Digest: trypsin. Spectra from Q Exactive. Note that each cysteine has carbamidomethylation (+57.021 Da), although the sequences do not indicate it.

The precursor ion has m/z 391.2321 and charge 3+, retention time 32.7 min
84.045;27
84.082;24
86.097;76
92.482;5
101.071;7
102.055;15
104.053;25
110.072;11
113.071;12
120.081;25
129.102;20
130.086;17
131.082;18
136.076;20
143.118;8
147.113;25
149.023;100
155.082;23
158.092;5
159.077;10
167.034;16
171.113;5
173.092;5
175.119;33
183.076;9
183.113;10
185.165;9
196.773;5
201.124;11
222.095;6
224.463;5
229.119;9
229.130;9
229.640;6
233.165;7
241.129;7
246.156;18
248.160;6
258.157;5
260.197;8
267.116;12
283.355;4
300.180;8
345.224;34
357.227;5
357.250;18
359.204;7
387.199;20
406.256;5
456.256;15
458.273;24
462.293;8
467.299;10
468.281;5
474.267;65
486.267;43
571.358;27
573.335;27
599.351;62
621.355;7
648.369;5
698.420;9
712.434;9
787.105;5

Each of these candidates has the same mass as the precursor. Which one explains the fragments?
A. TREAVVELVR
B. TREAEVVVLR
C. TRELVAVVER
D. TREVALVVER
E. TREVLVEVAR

Result: E, TREVLVEVAR. Matching the b and y ions to the spectrum gives 3 for A, 3 for B, 6 for C, 4 for D and 11 for E.

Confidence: firm, 99%
Fragment assignments: 175.119: y1 +R, 246.156: y2 +A, 345.224: y3 +V, 474.267: y4 +E, 573.335: y5 +V, 258.157: b2 +TR, 387.199: b3 +E, 486.267: b4 +V, 599.351: b5 +L, 300.180: b5(2+), 698.420: b6 +V, 158.092: y1-NH3, 229.130: y2-NH3, 456.256: y4-H2O, 241.129: b2-NH3, 359.204: a3, 458.273: a4, 571.358: a5, 143.118: internal VA-CO, 171.113: internal VA, 201.124: internal EV-CO, 229.119: internal EV, 84.045: Imm-E-H2O, 86.097: Imm-L/I, 102.055: Imm-E